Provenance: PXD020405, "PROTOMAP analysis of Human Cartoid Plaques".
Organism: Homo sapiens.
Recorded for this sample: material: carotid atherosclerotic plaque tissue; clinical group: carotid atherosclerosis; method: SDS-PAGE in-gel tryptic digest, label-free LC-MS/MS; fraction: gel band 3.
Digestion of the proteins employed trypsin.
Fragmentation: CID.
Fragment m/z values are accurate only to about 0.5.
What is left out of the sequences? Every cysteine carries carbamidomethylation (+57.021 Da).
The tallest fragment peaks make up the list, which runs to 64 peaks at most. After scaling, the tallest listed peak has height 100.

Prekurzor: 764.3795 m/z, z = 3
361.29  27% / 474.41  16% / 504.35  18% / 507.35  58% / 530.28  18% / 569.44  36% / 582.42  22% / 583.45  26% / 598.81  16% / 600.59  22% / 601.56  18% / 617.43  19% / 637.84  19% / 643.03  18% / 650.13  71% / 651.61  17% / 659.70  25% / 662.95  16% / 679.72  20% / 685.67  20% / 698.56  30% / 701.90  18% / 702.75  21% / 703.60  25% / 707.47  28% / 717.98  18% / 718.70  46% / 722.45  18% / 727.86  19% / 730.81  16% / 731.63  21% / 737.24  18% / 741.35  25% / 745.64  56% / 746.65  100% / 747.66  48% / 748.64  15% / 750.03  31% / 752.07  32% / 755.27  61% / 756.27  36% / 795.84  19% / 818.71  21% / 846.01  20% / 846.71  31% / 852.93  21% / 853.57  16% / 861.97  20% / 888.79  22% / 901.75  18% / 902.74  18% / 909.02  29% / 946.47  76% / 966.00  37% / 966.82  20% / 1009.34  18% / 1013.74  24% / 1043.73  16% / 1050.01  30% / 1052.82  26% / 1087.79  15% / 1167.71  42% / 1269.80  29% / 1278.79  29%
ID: SVNVSLTQ[Deamidated]EELDSGLDELSVR
Chance of being right: 70%
Not ruled out: SVN[Deamidated]VSLTQEELDSGLDELSVR (confidence 10%)
The site of the modification is ambiguous.
Explained peaks (first sequence): 946.47 [y17++]; 650.13 [b12-H2O++]; 966.00 [b18++]; 846.71 [y15++]; 1050.01 [b20-H2O++]; 361.29 [y3]; 582.42 [b6-H2O]; 731.63 [y13++]; 795.84 [y14++]; 1009.34 [b19++]; 474.41 [y4]; 730.81 [b14++]